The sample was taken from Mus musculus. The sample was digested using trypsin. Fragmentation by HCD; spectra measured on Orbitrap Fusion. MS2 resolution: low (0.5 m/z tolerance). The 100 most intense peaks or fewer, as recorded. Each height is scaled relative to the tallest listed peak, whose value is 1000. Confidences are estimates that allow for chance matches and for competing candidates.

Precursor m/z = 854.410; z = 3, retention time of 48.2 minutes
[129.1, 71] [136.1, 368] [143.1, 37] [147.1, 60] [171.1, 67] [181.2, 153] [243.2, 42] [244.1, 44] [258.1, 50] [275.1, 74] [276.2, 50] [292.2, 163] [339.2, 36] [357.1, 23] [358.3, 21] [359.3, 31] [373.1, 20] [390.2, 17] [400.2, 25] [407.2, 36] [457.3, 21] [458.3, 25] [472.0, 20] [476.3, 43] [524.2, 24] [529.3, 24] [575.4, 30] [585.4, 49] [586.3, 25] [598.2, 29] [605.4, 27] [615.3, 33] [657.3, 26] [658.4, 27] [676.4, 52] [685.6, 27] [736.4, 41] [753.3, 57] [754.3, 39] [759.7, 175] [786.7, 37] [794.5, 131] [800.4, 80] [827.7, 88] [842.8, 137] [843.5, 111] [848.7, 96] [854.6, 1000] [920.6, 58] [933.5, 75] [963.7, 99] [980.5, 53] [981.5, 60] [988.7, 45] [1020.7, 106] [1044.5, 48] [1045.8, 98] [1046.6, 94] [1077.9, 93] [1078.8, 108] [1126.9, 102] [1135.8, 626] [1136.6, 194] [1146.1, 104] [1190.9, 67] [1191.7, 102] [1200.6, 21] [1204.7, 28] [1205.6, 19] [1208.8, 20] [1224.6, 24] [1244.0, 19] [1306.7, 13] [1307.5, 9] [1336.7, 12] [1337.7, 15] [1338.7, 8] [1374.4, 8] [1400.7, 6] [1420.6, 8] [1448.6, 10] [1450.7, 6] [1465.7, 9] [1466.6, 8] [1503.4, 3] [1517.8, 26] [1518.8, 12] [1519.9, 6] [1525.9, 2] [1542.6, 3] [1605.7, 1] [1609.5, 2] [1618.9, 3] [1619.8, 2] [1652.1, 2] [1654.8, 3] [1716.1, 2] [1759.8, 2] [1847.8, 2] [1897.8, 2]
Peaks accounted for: 147.1 = y1, 476.3 = y4, 605.4 = y5, 676.4 = y6, 933.5 = y8, 1306.7 = y11, 1517.8 = y13, 759.7 = y13++, 827.7 = y14++, 963.7 = y17++, 1020.7 = y18++, 1077.9 = y19++, 1135.8 = y20++, 292.2 = b2, 407.2 = b3, 1044.5 = b9, 129.1 = y1-H2O, 258.1 = y2-H2O, 458.3 = y4-H2O, 658.4 = y6-H2O, 1126.9 = y20-H2O++, 1190.9 = y21-H2O++, 275.1 = b2-NH3, 390.2 = b3-NH3, 794.5 = y21-H2O+++ or y21-NH3+++, 848.7 = precursor-H2O+++, 136.1 = imm(Y), 1307.5 = y11 isotope, 1518.8 = y13 isotope
First choice: YQDDNSLAHPNLFIEKAEAEEK
Est. probability: 0.99
PTMs: none
Chemical formula: C112H169N29O40
Matched intensity: 44%
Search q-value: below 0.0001
Taxon: Mus musculus
Observed mass: 2560.208 Da
Stretches of unproven order: Y1-Q2, S6-A8, P10-N11, L12-I14, E15-K16, A19-E21